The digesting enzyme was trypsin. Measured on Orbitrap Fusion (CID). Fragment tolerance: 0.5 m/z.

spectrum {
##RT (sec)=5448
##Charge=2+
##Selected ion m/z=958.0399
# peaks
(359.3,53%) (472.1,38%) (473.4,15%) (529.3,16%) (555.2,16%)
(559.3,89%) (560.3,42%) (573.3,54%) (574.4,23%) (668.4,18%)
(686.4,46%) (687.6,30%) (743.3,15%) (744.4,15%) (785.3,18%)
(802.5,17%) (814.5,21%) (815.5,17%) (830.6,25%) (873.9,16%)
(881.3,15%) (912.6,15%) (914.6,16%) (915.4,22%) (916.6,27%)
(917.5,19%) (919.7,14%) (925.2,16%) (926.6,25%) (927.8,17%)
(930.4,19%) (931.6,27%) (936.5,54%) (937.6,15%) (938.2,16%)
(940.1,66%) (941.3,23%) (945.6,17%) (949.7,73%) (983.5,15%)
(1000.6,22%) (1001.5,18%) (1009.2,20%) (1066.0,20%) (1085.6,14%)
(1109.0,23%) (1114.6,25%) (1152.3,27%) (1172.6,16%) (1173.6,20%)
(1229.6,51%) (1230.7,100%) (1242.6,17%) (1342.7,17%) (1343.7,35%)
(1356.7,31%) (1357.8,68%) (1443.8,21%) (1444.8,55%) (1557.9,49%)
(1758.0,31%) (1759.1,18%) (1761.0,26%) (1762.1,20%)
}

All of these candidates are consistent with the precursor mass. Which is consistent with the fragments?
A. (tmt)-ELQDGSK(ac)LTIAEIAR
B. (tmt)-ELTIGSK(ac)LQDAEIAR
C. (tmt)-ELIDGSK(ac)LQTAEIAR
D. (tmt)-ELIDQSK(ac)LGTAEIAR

Best fit: B

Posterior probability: 0.99
Marked peaks:
mz,ion
359.3,y(3) or b(1)
472.1,b(2)
559.3,y(5)
560.3,y(5) isotope
573.3,b(3)
574.4,b(3) isotope
668.4,b(4)-H2O
686.4,b(4)
743.3,b(5)
785.3,y(7)-NH3
802.5,y(7) or a(6)
915.4,y(8)
983.5,b(7)-NH3
1000.6,b(7)
1085.6,y(9)
1172.6,y(10)
1229.6,y(11)
1342.7,y(12)
1356.7,b(10)
1443.8,y(13)